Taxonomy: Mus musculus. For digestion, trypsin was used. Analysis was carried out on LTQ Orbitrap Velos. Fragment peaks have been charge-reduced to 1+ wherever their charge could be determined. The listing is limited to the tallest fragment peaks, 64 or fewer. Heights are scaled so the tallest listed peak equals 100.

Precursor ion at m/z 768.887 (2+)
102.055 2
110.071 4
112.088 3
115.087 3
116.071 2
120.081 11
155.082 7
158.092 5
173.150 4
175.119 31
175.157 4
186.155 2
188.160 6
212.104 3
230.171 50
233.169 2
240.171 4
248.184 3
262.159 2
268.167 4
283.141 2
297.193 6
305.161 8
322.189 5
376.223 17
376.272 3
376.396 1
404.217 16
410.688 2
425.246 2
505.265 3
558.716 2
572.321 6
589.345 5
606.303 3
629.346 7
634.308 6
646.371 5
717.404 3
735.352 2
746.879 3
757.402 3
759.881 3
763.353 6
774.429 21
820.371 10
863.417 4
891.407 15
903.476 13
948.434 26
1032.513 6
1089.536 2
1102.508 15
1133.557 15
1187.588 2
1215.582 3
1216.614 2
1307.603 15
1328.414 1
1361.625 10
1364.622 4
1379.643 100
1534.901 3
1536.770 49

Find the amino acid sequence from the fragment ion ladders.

The precursor is at m/z 768.887, its charge is 2+, and its neutral mass is 1535.759 Da.

Beginning at water plus a proton (19.018), read the y ions from the C-terminus:
y1 175.119: +156.101 = R
y2 322.189: +147.070 = F
y? 589.345: +267.156 = a gap (residues unknown)
y? 646.371: +57.026 = G
y? 717.404: +71.033 = A
y? 774.429: +57.025 = G
y? 903.476: +129.047 = E
y? 1032.513: +129.037 = E
y? 1133.557: +101.044 = T
Step from the last y ion to MH+: 403.21 = C(+71.04) with the terminal +229.16

b series, N-terminal residue first, counted from a proton (1.007):
b1 404.217: +403.210 = C(+71.04) with the terminal +229.16
b2 505.265: +101.048 = T
b3 634.308: +129.043 = E
b4 763.353: +129.045 = E
b5 820.371: +57.018 = G
b6 891.407: +71.036 = A
b7 948.434: +57.027 = G
b9 1102.508: +154.074 = perhaps G + P (order unknown)
b10 1215.582: +113.074 = L/I
Delta (MH+ - H2O - last b): 303.17 = perhaps F + R (order unknown)

Reading, N- to C-terminus: [TMT6plex]-C[Propionamide]TEEGAG[154.074 Da]LFR (unresolved stretches are given as masses). Read L as L or I.

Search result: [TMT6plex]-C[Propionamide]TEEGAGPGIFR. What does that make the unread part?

- PG: calculated 154.074, observed 154.074
The whole peptide comes to 1535.761 Da, against 1535.759 measured.

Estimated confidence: secure
Peaks accounted for: 102.055 Imm-E, 112.088 Imm-R-NH3, 120.081 Imm-F, 155.082 int GP, 158.092 y1-NH3, 175.119 y1, 212.104 int GPG, 230.171 whole tag, 268.167 int PGI, 283.141 int GAGP, 305.161 y2-NH3, 322.189 y2, 376.223 a1, 404.217 b1, 505.265 b2, 572.321 y5-NH3, 589.345 y5, 606.303 a3, 629.346 y6-NH3, 634.308 b3, 646.371 y6, 717.404 y7, 735.352 a4, 757.402 y8-NH3, 759.881 precursor-H2O++, 763.353 b4, 774.429 y8, 820.371 b5, 863.417 a6, 891.407 b6, 903.476 y9, 948.434 b7, 1032.513 y10, 1102.508 b9, 1133.557 y11, 1187.588 a10, 1215.582 b10, 1536.770 precursor